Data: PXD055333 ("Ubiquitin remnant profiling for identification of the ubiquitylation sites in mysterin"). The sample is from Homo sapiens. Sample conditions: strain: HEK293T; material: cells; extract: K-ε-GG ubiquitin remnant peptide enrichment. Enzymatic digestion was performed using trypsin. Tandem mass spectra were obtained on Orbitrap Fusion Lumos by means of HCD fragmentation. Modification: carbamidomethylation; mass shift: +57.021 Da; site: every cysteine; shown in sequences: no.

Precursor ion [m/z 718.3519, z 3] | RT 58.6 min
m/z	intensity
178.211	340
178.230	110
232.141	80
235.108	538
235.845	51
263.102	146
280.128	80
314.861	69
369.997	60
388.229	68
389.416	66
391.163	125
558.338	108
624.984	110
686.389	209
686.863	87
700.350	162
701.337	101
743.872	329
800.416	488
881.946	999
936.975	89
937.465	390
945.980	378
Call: DFQYIDRDGK(gg)DQGINVR 90%
Molecular formula: C91H141N29O32 | Intensity explained: 75% | Cleavages seen: 7 of 16 | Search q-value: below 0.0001 | Source protein: Epsin-2 (EPN2, O95208) | Precursor neutral mass: 2152.034 Da | Residues whose order the peaks leave open: D1-F2, D6-D11, G13-I14, N15-R17
Peak annotations:
y3 388.23
y5 558.34
y6 686.39
y12^2 743.87
y13^2 800.42
y14^2 881.95
y15^2 945.98
b2 263.10
b3 391.16
y15-H2O^2 936.98
y15-NH3^2 937.47
a2 235.11